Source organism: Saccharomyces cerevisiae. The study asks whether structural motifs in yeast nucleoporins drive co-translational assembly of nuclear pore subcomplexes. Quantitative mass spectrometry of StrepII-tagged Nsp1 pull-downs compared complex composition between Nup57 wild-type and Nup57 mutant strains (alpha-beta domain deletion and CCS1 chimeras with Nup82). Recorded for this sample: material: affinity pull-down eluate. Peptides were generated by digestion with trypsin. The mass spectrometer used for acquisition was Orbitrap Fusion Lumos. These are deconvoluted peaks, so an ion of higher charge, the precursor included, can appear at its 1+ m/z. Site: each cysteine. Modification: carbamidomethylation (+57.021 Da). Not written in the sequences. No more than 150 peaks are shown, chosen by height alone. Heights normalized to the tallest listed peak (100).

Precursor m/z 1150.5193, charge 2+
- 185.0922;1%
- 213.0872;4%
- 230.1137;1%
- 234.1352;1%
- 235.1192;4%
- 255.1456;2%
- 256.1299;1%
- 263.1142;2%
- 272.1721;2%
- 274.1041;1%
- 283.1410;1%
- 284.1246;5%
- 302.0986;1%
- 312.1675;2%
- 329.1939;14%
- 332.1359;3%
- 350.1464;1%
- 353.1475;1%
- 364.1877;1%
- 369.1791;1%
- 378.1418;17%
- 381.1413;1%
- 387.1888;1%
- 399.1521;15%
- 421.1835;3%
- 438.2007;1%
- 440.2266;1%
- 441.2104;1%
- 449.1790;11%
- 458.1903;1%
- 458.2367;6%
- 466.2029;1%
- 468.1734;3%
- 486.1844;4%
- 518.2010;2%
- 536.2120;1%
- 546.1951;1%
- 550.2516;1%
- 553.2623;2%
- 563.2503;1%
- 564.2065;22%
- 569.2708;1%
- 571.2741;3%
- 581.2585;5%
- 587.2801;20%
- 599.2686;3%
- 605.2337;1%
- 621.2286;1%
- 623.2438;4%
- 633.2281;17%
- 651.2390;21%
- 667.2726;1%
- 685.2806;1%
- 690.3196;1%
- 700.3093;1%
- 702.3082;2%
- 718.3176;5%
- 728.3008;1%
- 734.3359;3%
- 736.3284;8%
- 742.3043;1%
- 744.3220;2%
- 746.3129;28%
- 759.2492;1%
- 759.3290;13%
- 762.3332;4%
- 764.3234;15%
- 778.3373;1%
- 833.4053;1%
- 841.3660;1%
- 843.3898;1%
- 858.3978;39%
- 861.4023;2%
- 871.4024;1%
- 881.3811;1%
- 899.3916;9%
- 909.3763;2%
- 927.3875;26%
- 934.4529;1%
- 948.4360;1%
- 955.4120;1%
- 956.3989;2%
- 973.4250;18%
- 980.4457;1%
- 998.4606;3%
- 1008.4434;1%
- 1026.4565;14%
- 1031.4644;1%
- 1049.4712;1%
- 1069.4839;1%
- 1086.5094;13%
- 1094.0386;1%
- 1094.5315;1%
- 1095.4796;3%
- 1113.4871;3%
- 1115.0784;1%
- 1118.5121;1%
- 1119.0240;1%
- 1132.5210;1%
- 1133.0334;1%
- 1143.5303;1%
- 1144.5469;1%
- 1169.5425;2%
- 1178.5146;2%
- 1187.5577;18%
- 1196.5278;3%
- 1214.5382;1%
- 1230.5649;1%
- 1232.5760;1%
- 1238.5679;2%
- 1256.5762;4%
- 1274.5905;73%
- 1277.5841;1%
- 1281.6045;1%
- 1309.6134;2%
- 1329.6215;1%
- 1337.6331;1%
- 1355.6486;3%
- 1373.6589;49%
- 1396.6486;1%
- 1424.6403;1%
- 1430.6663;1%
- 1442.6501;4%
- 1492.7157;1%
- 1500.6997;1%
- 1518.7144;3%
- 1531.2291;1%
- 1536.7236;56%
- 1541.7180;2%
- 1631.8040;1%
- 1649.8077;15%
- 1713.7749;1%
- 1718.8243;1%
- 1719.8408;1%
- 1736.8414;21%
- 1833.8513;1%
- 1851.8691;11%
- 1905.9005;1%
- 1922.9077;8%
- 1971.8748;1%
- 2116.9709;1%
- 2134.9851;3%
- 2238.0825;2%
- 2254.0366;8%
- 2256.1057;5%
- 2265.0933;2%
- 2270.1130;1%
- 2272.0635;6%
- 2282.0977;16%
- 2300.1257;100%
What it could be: {"[Formyl]-HPDADSLYVSTIDVGDEEGPR": 0.85, "something unlisted": 0.15}
Modifications: formylation on the N-terminus | Calculated monoisotopic mass: 2299.0240 Da | Mass error: -0.0 ppm | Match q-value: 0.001 | Source protein: tRNA-aminoacylation cofactor ARC1 (ARC1, P46672) | Location: 222-242 | Taxon: Saccharomyces cerevisiae | Stretches of unproven order: P20-R21
Identified fragments:
* 185.0922 = internal PD-CO
* 213.0872 = internal PD
* 235.1192 = a2
* 255.1456 = y2-NH3
* 263.1142 = b2
* 272.1721 = y2
* 274.1041 = internal ADS
* 284.1246 = internal PDA
* 302.0986 = internal DAD
* 312.1675 = y3-NH3
* 329.1939 = y3
* 350.1464 = a3
* 364.1877 = internal SLY
* 378.1418 = b3
* 387.1888 = internal ADSL
* 399.1521 = internal PDAD
* 421.1835 = a4
* 440.2266 = y4-H2O
* 441.2104 = y4-NH3
* 449.1790 = b4
* 458.2367 = y4
* 486.1844 = internal PDADS
* 536.2120 = a5
* 546.1951 = b5-H2O
* 564.2065 = b5
* 569.2708 = y5-H2O
* 587.2801 = y5
* 599.2686 = internal PDADSL
* 623.2438 = a6
* 633.2281 = b6-H2O
* 651.2390 = b6
* 685.2806 = y6-NH3
* 702.3082 = y6
* 736.3284 = a7
* 742.3043 = y7-NH3
* 746.3129 = b7-H2O
* 759.3290 = y7
* 764.3234 = b7
* 841.3660 = y8-NH3
* 858.3978 = y8
* 899.3916 = a8
* 909.3763 = b8-H2O
* 927.3875 = b8
* 955.4120 = y9-H2O
* 956.3989 = y9-NH3
* 973.4250 = y9
* 998.4606 = a9
* 1008.4434 = b9-H2O
* 1026.4565 = b9
* 1069.4839 = y10-NH3
* 1086.5094 = y10
* 1095.4796 = b10-H2O
* 1113.4871 = b10
* 1169.5425 = y11-H2O
* 1187.5577 = y11
* 1196.5278 = b11-H2O
* 1214.5382 = b11
* 1256.5762 = y12-H2O
* 1274.5905 = y12
* 1309.6134 = b12-H2O
* 1355.6486 = y13-H2O
* 1373.6589 = y13
* 1424.6403 = b13-H2O
* 1442.6501 = b13
* 1518.7144 = y14-H2O
* 1536.7236 = y14
* 1541.7180 = b14
* 1631.8040 = y15-H2O
* 1649.8077 = y15
* 1713.7749 = b16
* 1718.8243 = y16-H2O
* 1719.8408 = y16-H2O isotope
* 1736.8414 = y16
* 1833.8513 = y17-H2O
* 1851.8691 = y17
* 1922.9077 = y18
* 2116.9709 = y20-H2O
* 2134.9851 = y20